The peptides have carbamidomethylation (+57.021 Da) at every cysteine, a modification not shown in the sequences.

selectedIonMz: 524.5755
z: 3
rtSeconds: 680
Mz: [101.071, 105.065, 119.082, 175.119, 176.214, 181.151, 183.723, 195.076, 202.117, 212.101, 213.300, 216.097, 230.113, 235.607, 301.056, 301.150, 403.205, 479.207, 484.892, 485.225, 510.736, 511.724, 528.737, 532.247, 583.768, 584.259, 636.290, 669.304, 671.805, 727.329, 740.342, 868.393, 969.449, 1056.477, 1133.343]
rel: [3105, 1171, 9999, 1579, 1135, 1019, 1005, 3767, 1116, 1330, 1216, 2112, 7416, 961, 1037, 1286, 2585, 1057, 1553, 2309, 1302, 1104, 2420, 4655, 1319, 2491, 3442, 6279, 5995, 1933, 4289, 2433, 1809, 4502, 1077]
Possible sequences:
1. TQASQSTQAHENNR	99%
Theoretical neutral mass: 1570.7084 Da
Bonds covered: 10 of 13
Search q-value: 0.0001
Protein match: Coronin-7 (Coro7, Q9D2V7)
Position in protein: 201-214
Measured neutral mass: 1570.705 Da
Order taken from the database: T1-Q2, S4-Q5
Peak assignments:
175.119 → y1
403.205 → y3
532.247 → y4
669.304 → y5
740.342 → y6
868.393 → y7
969.449 → y8
485.225 → y8++
1056.477 → y9
528.737 → y9++
636.290 → y11++
671.805 → y12++
230.113 → b2
301.150 → b3
583.768 → y10-H2O++
584.259 → y10-NH3++
727.329 → y13-NH3++
212.101 → b2-H2O
202.117 → a2
216.097 → int SQ
101.071 → immonium Q

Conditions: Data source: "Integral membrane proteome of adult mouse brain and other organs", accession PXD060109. The sample under study is from Mus musculus. Label-free quantitative proteomics of integral membrane fractions from brain and other organs of adult wild-type mice, used to compare the abundance of calcium transport systems (PMCA, NCX, SERCA) across tissues. There is one run per tissue. The sample: genotype: wild type; material: lung; extract: integral membrane fraction (carbonate-extracted); time: adult. Protein cleavage by trypsin.